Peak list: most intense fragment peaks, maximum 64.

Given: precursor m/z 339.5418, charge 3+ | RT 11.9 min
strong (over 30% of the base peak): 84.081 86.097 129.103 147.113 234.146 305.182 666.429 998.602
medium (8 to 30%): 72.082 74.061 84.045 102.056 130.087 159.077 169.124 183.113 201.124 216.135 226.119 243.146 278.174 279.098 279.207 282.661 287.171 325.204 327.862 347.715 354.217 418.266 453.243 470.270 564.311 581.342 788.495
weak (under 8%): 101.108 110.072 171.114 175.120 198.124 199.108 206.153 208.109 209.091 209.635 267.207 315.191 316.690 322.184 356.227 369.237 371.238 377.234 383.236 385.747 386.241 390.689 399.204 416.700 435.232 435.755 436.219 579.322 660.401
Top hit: EVKNKIASK 0.99
Elemental formula: C44H81N13O14
Precursor mass error: +1.0 ppm
Explained intensity: 62%
Source protein: Calponin-3 (CNN3, Q15417)
Order not fixed by the main ion series: E1-V2, N4-K5
Fragment matches: 72.08 is imm V, 74.06 is y1^2, 84.05 is imm E-18, 84.08 is imm K-17, 86.10 is imm L/I, 101.11 is imm K, 102.06 is a1, 129.10 is y1-18, 130.09 is y1-17, 147.11 is y1, 159.08 is int. AS, 201.12 is a2, 209.64 is y4^2, 216.14 is y2-18, 234.15 is y2, 243.15 is int. KN, 287.17 is y3-18, 305.18 is y3, 347.72 is b6-18^2, 356.23 is int. NKI, 371.24 is int. KNK, 383.24 is b7-18^2, 385.75 is y7-18^2, 386.24 is y7-17^2, 418.27 is y4, 435.76 is b8^2, 453.24 is b4-18, 581.34 is b5-18, 660.40 is y6, 788.50 is y7

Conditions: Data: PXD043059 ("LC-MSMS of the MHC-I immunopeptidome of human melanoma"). In terms of species, the sample is from Homo sapiens. Recorded for this sample: extract: MHC class I immunoprecipitated peptides. Was there a digestion step? No, the peptides were measured without protease treatment. The measurements were made on orbitrap.